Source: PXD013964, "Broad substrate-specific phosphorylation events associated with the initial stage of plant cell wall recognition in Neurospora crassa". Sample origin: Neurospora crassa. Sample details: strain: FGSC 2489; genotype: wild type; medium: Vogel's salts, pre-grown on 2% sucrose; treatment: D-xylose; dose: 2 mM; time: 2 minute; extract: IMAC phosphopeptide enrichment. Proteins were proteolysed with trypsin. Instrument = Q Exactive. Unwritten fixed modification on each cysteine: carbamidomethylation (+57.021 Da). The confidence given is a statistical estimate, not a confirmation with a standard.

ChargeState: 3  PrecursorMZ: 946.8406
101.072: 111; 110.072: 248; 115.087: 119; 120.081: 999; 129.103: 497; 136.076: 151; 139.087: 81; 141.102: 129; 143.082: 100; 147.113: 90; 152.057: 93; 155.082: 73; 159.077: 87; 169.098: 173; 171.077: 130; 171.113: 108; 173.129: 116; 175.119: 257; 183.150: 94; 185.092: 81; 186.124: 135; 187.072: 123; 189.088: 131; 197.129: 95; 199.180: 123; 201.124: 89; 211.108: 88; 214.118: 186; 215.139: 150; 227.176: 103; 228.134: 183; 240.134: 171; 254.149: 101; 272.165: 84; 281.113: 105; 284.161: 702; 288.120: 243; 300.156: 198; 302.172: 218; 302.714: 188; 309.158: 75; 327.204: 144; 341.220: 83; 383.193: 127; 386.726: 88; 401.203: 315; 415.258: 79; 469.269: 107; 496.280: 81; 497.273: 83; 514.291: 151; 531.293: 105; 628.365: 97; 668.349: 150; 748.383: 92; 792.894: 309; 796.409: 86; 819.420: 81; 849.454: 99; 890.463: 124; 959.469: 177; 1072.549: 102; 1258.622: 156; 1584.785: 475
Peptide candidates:
1. STLINVLTGELIPTQGEIYQHENIR (prob. 0.99)
Modifications: none
Molecular formula: C125H204N34O41
Theoretical neutral mass: 2837.4923 Da
Share of listed intensity explained: 44%
Protein match: Elongation factor 3 (NCU07922, Q7S9Z6)
Residues: 720-744
Measured neutral mass: 2837.500 Da
Ions assigned: 101.07 = Imm-Q, 110.07 = Imm-H, 136.08 = Imm-Y, 171.08 = b2-H2O, 175.12 = y1, 189.09 = b2, 284.16 = b3-H2O, 288.12 = internal TGE, 300.16 = internal GEL, 302.17 = b3, 327.20 = internal INV, 341.22 = internal LIN, 401.20 = internal LTGE, 415.26 = b4, 531.29 = y4, 628.37 = b6, 668.35 = y5, 792.89 = y13++, 796.41 = y6, 959.47 = y7, 1072.55 = y8, 1258.62 = y10, 1584.79 = y13